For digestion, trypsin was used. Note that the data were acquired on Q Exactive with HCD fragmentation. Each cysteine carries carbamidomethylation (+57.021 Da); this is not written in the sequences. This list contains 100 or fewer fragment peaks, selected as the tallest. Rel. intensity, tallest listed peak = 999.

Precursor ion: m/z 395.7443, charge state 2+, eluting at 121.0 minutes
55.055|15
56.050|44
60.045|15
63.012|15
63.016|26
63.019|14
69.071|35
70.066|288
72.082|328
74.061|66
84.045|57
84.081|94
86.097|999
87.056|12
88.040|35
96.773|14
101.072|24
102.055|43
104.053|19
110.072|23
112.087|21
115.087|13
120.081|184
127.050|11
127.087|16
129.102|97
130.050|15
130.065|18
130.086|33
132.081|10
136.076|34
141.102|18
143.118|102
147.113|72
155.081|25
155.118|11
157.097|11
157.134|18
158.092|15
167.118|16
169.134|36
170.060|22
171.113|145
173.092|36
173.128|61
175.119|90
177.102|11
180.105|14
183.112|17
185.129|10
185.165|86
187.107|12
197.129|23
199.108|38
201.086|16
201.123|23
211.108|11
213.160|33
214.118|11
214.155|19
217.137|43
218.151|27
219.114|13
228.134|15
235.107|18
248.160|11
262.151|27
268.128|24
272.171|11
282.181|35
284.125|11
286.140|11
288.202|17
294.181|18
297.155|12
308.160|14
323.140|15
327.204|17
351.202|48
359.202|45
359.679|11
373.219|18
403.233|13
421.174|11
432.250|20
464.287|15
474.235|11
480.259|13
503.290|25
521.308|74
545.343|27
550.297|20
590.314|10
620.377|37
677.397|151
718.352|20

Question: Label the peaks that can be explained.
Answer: immonium V 72.08 | immonium K-NH3 84.08 | immonium L/I 86.10 | immonium F 120.08 | y1-H2O 129.10 | y1-NH3 130.09 | a2 143.12 | y1 147.11 | GV internal 157.10 | b2 171.11 | GVG internal 214.12 | GIG internal 228.13 | y2 294.18 | b4 327.20 | y3 351.20 | y4 464.29 | y5 521.31 | y6 620.38 | y7 677.40

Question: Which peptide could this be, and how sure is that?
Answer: {"IGVGIGFK": "99%"}

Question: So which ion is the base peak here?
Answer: The ion observed at m/z 86.097 is immonium L/I. It represents the immonium ion of leucine or isoleucine.

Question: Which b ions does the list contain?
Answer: b2 and b4.

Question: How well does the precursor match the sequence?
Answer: Referenced to the computed m/z of 395.7447, the error is -1.0 ppm.

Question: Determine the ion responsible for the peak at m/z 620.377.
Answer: m/z 620.377 is assigned as y6, that is, the last 6 residues (VGIGFK), charge 1+.